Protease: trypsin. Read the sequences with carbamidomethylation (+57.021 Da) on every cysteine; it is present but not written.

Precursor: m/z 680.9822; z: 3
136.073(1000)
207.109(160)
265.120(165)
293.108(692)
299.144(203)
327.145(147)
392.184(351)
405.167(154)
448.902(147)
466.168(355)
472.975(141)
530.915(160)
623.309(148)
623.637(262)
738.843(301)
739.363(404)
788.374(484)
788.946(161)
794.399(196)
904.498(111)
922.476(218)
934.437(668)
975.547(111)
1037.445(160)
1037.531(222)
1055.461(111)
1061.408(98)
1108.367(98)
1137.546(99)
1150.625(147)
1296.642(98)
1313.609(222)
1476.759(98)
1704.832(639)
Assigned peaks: y7 922.476 | y11(2+) 738.843 | y12(2+) +V 788.374 | y13 +E 1704.832 | y14(2+) +Y 934.437 | b3 +(ac)-MYE 466.168 | YEV internal 392.184 | Imm-Y 136.073
Candidate sequences:
1. (ac)-MYEVYYLDKNEEFQK 0.90
Formula: C94H133N19O30S | Monoisotopic mass: 2039.9186 Da | Error: +3.0 ppm | Bonds covered: 5 of 14